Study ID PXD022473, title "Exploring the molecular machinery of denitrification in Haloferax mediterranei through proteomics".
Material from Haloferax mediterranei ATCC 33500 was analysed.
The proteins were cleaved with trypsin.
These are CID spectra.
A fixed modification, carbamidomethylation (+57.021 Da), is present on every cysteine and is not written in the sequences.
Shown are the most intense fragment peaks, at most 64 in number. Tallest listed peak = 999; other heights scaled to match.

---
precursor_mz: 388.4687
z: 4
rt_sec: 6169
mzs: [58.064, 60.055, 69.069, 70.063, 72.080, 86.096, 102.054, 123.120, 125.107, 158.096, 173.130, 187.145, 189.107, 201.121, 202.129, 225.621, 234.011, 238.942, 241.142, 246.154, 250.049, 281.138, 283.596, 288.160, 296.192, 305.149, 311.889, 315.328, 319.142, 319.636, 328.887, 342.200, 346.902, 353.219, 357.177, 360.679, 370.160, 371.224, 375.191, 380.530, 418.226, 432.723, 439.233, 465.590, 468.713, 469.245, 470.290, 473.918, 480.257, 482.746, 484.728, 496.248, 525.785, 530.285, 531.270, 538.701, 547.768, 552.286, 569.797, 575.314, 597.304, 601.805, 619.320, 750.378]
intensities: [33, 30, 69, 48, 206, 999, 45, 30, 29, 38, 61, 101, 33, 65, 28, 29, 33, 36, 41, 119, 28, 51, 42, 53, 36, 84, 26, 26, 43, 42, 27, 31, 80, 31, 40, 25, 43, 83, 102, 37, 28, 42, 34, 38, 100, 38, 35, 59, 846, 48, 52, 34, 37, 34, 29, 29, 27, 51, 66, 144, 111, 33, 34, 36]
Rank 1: ISLVGIEILTVEAR plus a calcium ion in place of two protons (+37.947 Da), site not determined
Match confidence: very likely, 90%
From protein: Gas vesicle protein A (gvpA, P23761) | Position in protein: 29-42
Peaks accounted for: imm V (72.080), imm L/I (86.096), imm E (102.054), a2 (173.130), b2 (201.121), y2 (246.154), y5++ (288.160), b3-H2O (296.192), y3-H2O (357.177), y3 (375.191), b5 (470.290), y8++ (484.728), y10++ (569.797), y5 (575.314), y11++ (619.320), b7 (750.378)